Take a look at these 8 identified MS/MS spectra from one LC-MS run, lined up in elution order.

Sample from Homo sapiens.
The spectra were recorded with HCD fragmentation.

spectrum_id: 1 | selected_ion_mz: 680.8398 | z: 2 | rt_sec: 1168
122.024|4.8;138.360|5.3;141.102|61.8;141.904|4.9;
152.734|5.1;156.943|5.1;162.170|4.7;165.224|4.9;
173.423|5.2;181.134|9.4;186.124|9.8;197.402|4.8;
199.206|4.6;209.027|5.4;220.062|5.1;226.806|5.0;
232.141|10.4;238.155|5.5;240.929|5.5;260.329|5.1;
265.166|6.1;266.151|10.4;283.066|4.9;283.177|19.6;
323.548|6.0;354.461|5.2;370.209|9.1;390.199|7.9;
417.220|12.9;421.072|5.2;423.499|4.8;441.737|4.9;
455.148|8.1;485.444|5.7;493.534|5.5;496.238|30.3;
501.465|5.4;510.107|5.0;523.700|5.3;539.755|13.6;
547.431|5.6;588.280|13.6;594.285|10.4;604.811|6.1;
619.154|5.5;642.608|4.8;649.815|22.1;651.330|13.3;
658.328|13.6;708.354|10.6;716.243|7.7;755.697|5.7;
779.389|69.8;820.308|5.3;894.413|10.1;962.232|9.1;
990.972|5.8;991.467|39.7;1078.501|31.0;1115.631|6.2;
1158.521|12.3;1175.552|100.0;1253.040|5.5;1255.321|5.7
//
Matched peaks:
232.141,y2 +GR
417.220,y4 +GQ
651.330,y6 +PH
708.354,y7 +G
779.389,y8 +A
390.199,y8²⁺
894.413,y9 +D
991.467,y10 +P
496.238,y10²⁺
1078.501,y11 +S
539.755,y11²⁺
1175.552,y12 +P
588.280,y12²⁺
186.124,b2 +GK
283.177,b3 +P
370.209,b4 +S
1158.521,y12-NH3
265.166,b3-H2O
266.151,b3-NH3
First choice: GKPSPDAGPHGQGR
Assignment confidence: 0.99
Also possible: none found
PTMs: none
Error: +0.5 ppm
Intensity explained: 56%
Measured neutral mass: 1359.665 Da

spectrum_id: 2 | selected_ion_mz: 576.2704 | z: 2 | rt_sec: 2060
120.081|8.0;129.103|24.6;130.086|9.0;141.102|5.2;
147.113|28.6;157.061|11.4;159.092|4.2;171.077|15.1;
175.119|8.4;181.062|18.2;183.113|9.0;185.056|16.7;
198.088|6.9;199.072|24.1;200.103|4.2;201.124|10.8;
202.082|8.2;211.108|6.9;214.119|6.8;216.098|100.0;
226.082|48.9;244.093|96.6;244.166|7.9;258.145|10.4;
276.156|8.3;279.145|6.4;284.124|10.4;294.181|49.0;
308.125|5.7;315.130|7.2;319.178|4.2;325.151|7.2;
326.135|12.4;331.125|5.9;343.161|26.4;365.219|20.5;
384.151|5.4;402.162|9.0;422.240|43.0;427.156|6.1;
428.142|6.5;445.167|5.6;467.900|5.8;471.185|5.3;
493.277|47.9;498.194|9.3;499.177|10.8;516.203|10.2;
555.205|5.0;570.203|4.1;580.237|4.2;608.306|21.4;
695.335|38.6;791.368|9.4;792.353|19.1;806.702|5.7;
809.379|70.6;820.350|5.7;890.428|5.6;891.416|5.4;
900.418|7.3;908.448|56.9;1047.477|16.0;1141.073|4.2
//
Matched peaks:
147.113,y1 +K
294.181,y2 +F
365.219,y3 +A
422.240,y4 +G
493.277,y5 +A
608.306,y6 +D
695.335,y7 +S
809.379,y8 +N
908.448,y9 +V
244.093,b2 +NE
343.161,b3 +V
129.103,y1-H2O
130.086,y1-NH3
791.368,y8-H2O
792.353,y8-NH3
891.416,y9-NH3
226.082,b2-H2O
325.151,b3-H2O
326.135,b3-NH3
216.098,a2
200.103,int(AGA)
202.082,int(NS)
214.119,int(VN)
315.130,int(DAGA)
331.125,int(SDAG)
120.081,imm F
First choice: NEVNSDAGAFK
Assignment confidence: 0.99
Also possible: none found
PTMs: none
Error: +0.7 ppm
Intensity explained: 71%
Measured neutral mass: 1150.526 Da

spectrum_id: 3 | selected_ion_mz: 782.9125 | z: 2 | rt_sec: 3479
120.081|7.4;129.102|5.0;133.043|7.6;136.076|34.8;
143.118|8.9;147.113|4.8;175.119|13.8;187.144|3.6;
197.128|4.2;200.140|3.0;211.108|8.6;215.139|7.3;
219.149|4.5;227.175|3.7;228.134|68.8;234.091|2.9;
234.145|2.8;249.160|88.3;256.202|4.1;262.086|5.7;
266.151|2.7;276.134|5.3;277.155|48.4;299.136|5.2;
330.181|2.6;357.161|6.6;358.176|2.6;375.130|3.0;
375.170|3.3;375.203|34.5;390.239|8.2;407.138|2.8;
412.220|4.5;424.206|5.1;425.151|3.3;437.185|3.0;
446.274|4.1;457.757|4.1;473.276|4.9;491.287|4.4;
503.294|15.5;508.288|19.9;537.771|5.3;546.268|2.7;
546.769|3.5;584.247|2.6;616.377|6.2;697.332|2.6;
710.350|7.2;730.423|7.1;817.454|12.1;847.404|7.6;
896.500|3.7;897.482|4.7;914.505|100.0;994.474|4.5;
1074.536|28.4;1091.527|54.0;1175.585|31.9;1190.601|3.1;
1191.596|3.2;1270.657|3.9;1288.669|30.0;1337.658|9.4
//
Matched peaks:
175.119,y1 +R
446.274,y4 +TGL
503.294,y5 +G
616.377,y6 +L
730.423,y7 +N
817.454,y8 +S
914.505,y9 +P
457.757,y9²⁺
1074.536,y10 +C[Carbamidomethyl]
537.771,y10²⁺
1175.585,y11 +T
1288.669,y12 +L
277.155,b2 +YI
390.239,b3 +L
491.287,b4 +T
896.500,y9-H2O
897.482,y9-NH3
1270.657,y12-H2O
473.276,b4-H2O
249.160,a2
187.144,int(LT-CO)
197.128,int(LT-H2O)
200.140,int(NL-CO)
215.139,int(LT)
227.175,int(IL)
228.134,int(NL)
234.091,int(TC[Carbamidomethyl]-CO)
262.086,int(TC[Carbamidomethyl])
299.136,int(PSN)
357.161,int(LTC[Carbamidomethyl]-H2O)
375.170,int(LTC[Carbamidomethyl])
412.220,int(PSNL)
133.043,imm C(cam)
136.076,imm Y
First choice: YILTC[Carbamidomethyl]PSNLGTGLR
Assignment confidence: 0.99
Also possible: none found
PTMs: carbamidomethylation on C5
Error: +1.6 ppm
Intensity explained: 72%
Measured neutral mass: 1563.810 Da

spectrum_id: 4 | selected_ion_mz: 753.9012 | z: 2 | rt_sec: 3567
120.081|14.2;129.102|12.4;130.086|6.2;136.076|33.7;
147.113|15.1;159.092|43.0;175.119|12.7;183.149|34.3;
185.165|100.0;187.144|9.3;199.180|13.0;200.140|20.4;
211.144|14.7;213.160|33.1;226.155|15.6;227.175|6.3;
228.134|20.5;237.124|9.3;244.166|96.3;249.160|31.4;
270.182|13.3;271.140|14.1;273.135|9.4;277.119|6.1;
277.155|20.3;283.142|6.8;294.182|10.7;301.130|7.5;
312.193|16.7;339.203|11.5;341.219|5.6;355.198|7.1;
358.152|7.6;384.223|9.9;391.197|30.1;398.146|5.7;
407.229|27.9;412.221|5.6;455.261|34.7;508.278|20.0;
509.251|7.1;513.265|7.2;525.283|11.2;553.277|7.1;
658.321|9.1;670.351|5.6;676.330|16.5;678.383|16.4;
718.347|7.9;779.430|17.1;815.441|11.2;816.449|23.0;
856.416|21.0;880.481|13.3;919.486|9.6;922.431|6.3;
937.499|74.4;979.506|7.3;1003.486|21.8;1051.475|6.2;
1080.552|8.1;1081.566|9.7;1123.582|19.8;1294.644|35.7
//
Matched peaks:
147.113,y1 +K
244.166,y2 +P
407.229,y3 +Y
508.278,y4 +T
678.383,y6 +GL
779.430,y7 +T
880.481,y8 +T
937.499,y9 +G
1123.582,y10 +W
1294.644,y12 +GN
213.160,b2 +LV
270.182,b3 +G
384.223,b4 +N
129.102,y1-H2O
130.086,y1-NH3
226.155,y2-H2O
919.486,y9-H2O
553.277,b5-NH3
185.165,a2
271.140,int(VGN)
273.135,int(NW-CO)
301.130,int(NW)
358.152,int(GNW)
136.076,imm Y
159.092,imm W
First choice: LVGNWGTTGLTYPK
Assignment confidence: 0.99
Also possible: none found
PTMs: none
Error: +0.0 ppm
Intensity explained: 56%
Measured neutral mass: 1505.788 Da

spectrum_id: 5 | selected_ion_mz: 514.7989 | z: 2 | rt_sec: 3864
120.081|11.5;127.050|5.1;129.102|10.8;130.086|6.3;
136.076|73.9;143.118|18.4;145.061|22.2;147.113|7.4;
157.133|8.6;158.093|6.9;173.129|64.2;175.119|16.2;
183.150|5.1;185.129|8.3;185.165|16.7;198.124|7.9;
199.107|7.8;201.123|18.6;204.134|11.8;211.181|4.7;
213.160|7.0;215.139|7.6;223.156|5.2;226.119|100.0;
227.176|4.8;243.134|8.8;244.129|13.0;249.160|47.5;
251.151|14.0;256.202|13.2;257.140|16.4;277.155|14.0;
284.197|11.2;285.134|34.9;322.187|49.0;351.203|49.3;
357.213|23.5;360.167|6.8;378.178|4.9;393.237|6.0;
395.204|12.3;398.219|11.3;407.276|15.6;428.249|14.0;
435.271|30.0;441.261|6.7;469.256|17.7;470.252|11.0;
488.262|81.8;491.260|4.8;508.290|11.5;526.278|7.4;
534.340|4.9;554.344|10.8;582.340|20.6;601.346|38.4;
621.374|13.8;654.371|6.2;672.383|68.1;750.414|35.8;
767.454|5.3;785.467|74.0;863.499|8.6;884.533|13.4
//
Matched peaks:
147.113,y1 +K
204.134,y2 +G
351.203,y3 +F
488.262,y4 +H
601.346,y5 +I
672.383,y6 +A
785.467,y7 +L
393.237,y7²⁺
884.533,y8 +V
145.061,b1 +[Carbamyl]-T
244.129,b2 +V
357.213,b3 +L
428.249,b4 +A
129.102,y1-H2O
130.086,y1-NH3
470.252,y4-H2O
226.119,b2-H2O
157.133,int(LA-CO)
185.129,int(LA)
185.165,int(VL-CO)
213.160,int(VL)
223.156,int(IH-CO)
251.151,int(IH)
257.140,int(HF-CO)
284.197,int(VLA)
285.134,int(HF)
322.187,int(AIH)
398.219,int(IHF)
435.271,int(LAIH)
469.256,int(AIHF)
120.081,imm F
First choice: [Carbamyl]-TVLAIHFGK
Assignment confidence: 0.99
Also possible: none found
PTMs: carbamylation on the N-terminus
Error: +1.7 ppm
Intensity explained: 61%
Measured neutral mass: 1027.583 Da

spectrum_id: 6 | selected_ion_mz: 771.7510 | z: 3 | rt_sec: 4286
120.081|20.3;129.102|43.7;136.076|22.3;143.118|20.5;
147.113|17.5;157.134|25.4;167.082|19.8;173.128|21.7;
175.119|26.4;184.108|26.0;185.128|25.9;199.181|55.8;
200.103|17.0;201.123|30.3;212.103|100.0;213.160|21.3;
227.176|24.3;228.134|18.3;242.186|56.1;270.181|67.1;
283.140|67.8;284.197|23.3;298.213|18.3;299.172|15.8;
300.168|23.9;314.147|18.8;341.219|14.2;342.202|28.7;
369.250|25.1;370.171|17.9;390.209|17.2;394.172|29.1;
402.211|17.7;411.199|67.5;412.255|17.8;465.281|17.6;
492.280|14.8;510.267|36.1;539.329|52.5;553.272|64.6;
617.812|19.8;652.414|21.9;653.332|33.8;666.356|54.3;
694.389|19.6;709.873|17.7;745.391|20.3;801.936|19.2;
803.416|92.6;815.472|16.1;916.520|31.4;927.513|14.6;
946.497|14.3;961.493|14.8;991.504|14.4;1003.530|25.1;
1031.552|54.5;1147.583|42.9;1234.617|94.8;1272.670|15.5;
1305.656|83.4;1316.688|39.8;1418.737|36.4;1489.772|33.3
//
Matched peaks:
175.119,y1 +R
390.209,y3 +NT
553.272,y4 +Y
666.356,y5 +L
803.416,y6 +H
402.211,y6²⁺
1003.530,y8 +SI
1147.583,y10 +GS
1234.617,y11 +S
617.812,y11²⁺
1305.656,y12 +A
653.332,y12²⁺
1418.737,y13 +L
709.873,y13²⁺
1489.772,y14 +A
745.391,y14²⁺
801.936,y15²⁺ +L
201.123,b2 +LS
173.128,a2
270.181,a3
157.134,int(LA-CO)
184.108,int(PN-CO)
185.128,int(LA)
200.103,int(AQ)
212.103,int(PN)
213.160,int(VL)
228.134,int(QV)
283.140,int(PNA)
284.197,int(VLA)
298.213,int(LAL)
299.172,int(AQV)
314.147,int(NAQ)
341.219,int(QVL)
369.250,int(LALA)
370.171,int(SPNA)
411.199,int(PNAQ)
412.255,int(AQVL)
510.267,int(PNAQV)
136.076,imm Y
First choice: LSPNAQVLALASGSSIHLYNTR via the M+1 peak
Assignment confidence: 0.90
Also possible: none found
PTMs: none
Intensity explained: 67%
Measured neutral mass: 2312.231 Da (M+1 peak)

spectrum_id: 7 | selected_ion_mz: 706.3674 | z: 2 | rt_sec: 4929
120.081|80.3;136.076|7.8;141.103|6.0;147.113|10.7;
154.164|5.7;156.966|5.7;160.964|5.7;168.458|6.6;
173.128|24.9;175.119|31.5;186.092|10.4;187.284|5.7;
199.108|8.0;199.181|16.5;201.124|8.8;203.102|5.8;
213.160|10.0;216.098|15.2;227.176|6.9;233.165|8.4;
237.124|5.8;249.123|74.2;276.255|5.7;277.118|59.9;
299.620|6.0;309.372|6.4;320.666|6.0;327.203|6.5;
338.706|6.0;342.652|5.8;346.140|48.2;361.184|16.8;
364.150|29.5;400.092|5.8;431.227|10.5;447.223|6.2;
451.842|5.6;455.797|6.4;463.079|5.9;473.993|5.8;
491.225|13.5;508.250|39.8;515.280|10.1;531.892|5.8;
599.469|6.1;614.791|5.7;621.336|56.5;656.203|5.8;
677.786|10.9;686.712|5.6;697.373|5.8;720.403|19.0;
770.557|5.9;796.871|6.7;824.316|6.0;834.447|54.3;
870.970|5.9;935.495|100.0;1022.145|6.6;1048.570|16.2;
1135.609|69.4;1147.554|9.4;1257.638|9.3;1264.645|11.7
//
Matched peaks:
175.119,y1 +R
361.184,y3 +GE
508.250,y4 +F
621.336,y5 +I
720.403,y6 +V
834.447,y7 +N
935.495,y8 +T
1048.570,y9 +I
1135.609,y10 +S
1264.645,y11 +E
277.118,b2 +FE
364.150,b3 +S
491.225,y4-NH3
346.140,b3-H2O
249.123,a2
173.128,int(SI-CO)
201.124,int(SI)
213.160,int(VI)
216.098,int(TN)
327.203,int(NVI)
447.223,int(IFGE)
120.081,imm F
First choice: FESITNVIFGER
Assignment confidence: 0.99
Also possible: none found
PTMs: none
Error: +4.2 ppm
Intensity explained: 73%
Measured neutral mass: 1410.720 Da

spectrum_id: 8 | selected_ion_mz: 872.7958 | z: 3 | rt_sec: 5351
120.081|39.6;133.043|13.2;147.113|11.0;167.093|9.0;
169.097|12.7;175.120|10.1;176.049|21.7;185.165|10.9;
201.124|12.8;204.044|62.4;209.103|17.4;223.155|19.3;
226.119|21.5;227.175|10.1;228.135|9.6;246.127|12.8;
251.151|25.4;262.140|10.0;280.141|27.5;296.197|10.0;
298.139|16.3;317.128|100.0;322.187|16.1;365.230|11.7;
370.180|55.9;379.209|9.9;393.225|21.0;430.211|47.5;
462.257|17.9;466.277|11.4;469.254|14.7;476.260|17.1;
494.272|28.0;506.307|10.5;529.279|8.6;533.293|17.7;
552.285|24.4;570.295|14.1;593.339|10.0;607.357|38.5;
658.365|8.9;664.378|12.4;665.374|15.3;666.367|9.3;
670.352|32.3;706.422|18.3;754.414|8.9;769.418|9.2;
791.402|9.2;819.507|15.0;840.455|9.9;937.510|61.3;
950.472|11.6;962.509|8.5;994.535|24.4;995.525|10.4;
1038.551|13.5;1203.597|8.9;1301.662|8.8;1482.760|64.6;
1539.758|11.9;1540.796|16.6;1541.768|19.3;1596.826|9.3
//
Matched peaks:
147.113,y1 +K
262.140,y2 +D
462.257,y4 +SL
533.293,y5 +A
670.352,y6 +H
769.418,y7 +V
840.455,y8 +A
937.510,y9 +P
469.254,y9²⁺
1038.551,y10 +T
1482.760,y14
994.535,y19²⁺
280.141,int(AAH)
298.139,int(PAE)
322.187,int(AHL)
379.209,int(AVHA)
393.225,int(LAAH)
476.260,int(PAVHA)
120.081,imm F
133.043,imm C(cam)
First choice: [Acetyl]-C[Carbamidomethyl]LLVTLAAHLPAEFTPAVHASLDK
Assignment confidence: 0.90
Also possible: none found
PTMs: acetylation on the N-terminus and carbamidomethylation on C1
Error: -4.8 ppm
Intensity explained: 35%
Measured neutral mass: 2615.366 Da